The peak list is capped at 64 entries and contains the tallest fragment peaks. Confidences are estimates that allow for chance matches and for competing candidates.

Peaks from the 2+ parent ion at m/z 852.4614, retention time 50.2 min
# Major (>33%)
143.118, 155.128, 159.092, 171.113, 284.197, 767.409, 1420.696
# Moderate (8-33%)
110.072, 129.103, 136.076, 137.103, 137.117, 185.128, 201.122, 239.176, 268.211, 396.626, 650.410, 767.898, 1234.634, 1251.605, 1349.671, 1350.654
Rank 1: GILADEDSSR(+10)PVWLK(+8)
How sure: almost certain
Modifications: a heavy SILAC label on R10 and a heavy SILAC label on K15
Chemical formula: C63[13C]12H120N14[15N]6O24
Precursor mass error: +4.3 ppm
Intensity explained: 76%
Bond coverage: 7 of 14
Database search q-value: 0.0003
Precursor neutral mass: 1702.908 Da
Order not shown by the fragments: G1-I2, E6-R10, P11-W13
Marked peaks: 155.128: y1, 268.211: y2, 650.410: y5, 1234.634: y10, 1349.671: y11, 1420.696: y12, 767.409: y13++, 171.113: b2, 284.197: b3, 137.117: y1-H2O, 143.118: a2, 185.128: internal LA, 159.092: imm(W)

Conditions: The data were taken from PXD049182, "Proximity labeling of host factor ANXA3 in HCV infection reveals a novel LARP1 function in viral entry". Sample conditions: organism: Homo sapiens; hepatitis C virus; strain: Huh7.5; material: cell lysate streptavidin pull-down; extract: biotinylated proteins, streptavidin enrichment, in-gel trypsin digest. The protein sample was treated with trypsin for digestion. The instrument in this experiment was Q Exactive; ions were fragmented by HCD.